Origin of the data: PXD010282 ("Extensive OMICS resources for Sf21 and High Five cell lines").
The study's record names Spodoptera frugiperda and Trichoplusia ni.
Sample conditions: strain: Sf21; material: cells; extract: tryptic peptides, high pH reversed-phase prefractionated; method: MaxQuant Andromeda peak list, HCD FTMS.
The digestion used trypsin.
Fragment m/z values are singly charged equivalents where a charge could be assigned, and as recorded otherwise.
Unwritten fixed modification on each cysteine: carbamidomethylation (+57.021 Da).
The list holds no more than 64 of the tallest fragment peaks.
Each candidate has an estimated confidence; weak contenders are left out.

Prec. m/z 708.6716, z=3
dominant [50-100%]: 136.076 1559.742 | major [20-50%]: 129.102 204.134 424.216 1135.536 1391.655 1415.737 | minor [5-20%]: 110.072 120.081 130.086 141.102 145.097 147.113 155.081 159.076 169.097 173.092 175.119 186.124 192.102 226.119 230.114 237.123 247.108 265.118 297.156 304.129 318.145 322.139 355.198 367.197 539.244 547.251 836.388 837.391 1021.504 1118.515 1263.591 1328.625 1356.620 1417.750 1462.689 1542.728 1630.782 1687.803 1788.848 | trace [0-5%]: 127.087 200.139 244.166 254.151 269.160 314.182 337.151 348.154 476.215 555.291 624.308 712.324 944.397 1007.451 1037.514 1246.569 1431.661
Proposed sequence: ATYTGAPAGAQPLRDDDGYGK
ID confidence: confident, 99%
Modified residues: none; Formula: C91H138N26O33; Explained intensity: 78%; Cleavages seen: 14 of 20; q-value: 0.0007; Order not shown by the fragments: A1-T2, G9-A10, P12-D16
Peaks accounted for: y1 = 147.11; y2 = 204.13; y3 = 367.20; y4 = 424.22; y5 = 539.24; y10 = 1135.54; y11 = 1263.59; y13 = 1391.66; y14 = 1462.69; y15 = 1559.74; y16 = 1630.78; y17 = 1687.80; y18 = 1788.85; b2 = 173.09; y1-H2O = 129.10; y1-NH3 = 130.09; y2-H2O = 186.12; y10-NH3 = 1118.52; y11-NH3 = 1246.57; y15-NH3 = 1542.73; b2-H2O = 155.08; b3-H2O = 318.15; b5-H2O = 476.22; b6-H2O = 547.25; a2 = 145.10; int. AP-CO = 141.10; int. TG = 159.08; int. AP = 169.10; int. QP = 226.12; int. TGA = 230.11; int. TY-CO = 237.12; int. TY-H2O = 247.11; int. TY = 265.12; int. AQP = 297.16; int. YTG-H2O = 304.13; int. YTG = 322.14; int. PLRDDD = 712.32; imm(Y) = 136.08